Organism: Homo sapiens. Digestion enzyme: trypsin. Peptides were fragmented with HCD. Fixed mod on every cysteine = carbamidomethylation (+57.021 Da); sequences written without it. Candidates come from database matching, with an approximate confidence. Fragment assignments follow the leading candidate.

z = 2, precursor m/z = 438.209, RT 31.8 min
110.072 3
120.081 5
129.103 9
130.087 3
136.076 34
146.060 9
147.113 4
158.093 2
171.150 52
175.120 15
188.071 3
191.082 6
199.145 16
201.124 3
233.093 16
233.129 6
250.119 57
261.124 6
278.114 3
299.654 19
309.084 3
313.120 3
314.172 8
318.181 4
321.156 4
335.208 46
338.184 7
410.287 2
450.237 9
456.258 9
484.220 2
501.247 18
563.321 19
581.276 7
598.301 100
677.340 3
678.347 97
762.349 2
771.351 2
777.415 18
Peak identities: 136.076 imm Y, 158.093 y1-NH3, 175.120 y1, 233.129 YP-CO internal, 250.119 a2, 261.124 YP internal, 278.114 b2, 299.654 y4++, 321.156 y2-NH3, 338.184 y2, 484.220 y3-NH3, 501.247 y3, 581.276 y4-NH3, 598.301 y4
Best hit: NYPYYR, probability 0.95
Observed mass: 874.403 Da | Order not shown by the fragments: N1-Y2